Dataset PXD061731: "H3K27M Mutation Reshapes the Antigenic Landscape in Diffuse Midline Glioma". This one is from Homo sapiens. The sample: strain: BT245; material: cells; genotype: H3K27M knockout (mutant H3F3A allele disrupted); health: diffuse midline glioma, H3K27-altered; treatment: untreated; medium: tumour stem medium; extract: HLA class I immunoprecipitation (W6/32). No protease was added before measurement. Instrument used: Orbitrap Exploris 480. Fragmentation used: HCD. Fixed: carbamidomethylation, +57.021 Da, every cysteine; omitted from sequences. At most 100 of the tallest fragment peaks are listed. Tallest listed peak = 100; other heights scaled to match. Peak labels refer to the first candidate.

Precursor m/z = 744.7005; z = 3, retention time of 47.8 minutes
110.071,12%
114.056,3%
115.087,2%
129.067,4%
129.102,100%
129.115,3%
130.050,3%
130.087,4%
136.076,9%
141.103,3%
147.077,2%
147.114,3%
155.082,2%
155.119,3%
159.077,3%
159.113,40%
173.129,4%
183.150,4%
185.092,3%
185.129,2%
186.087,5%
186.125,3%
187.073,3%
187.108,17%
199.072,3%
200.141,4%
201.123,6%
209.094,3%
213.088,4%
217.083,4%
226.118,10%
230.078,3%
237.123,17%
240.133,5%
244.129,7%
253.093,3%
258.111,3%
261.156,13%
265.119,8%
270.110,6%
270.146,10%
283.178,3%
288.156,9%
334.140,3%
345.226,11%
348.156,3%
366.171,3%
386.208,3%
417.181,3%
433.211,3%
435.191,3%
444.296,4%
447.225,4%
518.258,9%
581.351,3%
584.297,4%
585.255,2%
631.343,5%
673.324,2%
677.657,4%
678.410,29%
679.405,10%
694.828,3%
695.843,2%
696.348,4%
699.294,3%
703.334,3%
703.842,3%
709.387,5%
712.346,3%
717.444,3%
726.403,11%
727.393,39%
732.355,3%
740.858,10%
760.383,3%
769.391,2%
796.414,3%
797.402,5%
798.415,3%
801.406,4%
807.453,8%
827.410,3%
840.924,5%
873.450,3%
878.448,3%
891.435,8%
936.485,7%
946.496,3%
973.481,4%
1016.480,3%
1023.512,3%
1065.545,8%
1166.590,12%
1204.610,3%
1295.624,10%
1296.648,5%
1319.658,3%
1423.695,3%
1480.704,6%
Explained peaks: 345.23 (y3 +RVA), 444.30 (y4 +V), 581.35 (y5 +H), 678.41 (y6 +P), 807.45 (y7 +E), 936.49 (y8 +E), 1065.55 (y9 +E), 1166.59 (y10 +T), 1295.62 (y11 +E), 1423.70 (y12 +Q), 712.35 (y12²⁺), 1480.70 (y13 +G), 740.86 (y13²⁺), 797.40 (y14²⁺ +L), 840.92 (y15²⁺ +S), 891.44 (y16²⁺ +T), 1023.51 (y18²⁺ +TY), 187.11 (b2 +SV), 288.16 (b3 +T), 703.33 (y12-H2O²⁺), 703.84 (y12-NH3²⁺), 732.36 (y13-NH3²⁺), 270.15 (b3-H2O), 433.21 (b4-H2O), 159.11 (a2), 386.21 (internal SLGQ), 110.07 (H immonium), 129.12 (R immonium), 136.08 (Y immonium)
Best hit: SVTYTSLGQETEEEPHVRVA
Estimated probability: 0.99
Modified residues: none
Formula: C95H150N26O36
Calculated mass: 2231.0706 Da
Explained intensity: 37%
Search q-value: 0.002
From protein: Solute carrier family 35 member F1 (SLC35F1, Q5T1Q4)
Neutral mass: 2231.080 Da
Order not fixed by the main ion series: S1-V2, R18-A20